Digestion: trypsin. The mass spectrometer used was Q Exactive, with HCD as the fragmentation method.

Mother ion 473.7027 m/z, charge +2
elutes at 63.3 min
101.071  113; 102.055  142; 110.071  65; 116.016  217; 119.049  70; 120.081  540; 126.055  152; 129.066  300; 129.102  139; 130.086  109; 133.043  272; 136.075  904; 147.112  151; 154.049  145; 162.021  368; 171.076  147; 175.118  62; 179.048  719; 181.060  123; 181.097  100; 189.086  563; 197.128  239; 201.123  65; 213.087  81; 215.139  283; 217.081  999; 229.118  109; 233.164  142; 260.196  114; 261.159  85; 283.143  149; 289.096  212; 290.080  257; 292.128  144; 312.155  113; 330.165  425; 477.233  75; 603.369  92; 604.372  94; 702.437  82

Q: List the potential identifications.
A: {"SELFYQC(cam)": "90%"}

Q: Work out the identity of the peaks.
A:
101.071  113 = Q immonium; 102.055  142 = E immonium; 110.071  65 = n/a; 116.016  217 = n/a; 119.049  70 = n/a; 120.081  540 = F immonium; 126.055  152 = n/a; 129.066  300 = n/a; 129.102  139 = n/a; 130.086  109 = n/a; 133.043  272 = C(cam) immonium; 136.075  904 = Y immonium; 147.112  151 = n/a; 154.049  145 = n/a; 162.021  368 = n/a; 171.076  147 = n/a; 175.118  62 = n/a; 179.048  719 = y1; 181.060  123 = n/a; 181.097  100 = n/a; 189.086  563 = a2; 197.128  239 = n/a; 201.123  65 = n/a; 213.087  81 = n/a; 215.139  283 = n/a; 217.081  999 = b2; 229.118  109 = n/a; 233.164  142 = internal LF-28; 260.196  114 = n/a; 261.159  85 = internal LF; 283.143  149 = n/a; 289.096  212 = y2-18; 290.080  257 = y2-17; 292.128  144 = internal YQ; 312.155  113 = b3-18; 330.165  425 = b3; 477.233  75 = b4; 603.369  92 = n/a; 604.372  94 = n/a; 702.437  82 = n/a

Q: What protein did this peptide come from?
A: Bm3465 (Bm3465, A0A0H5S4L9), residues 248 to 254.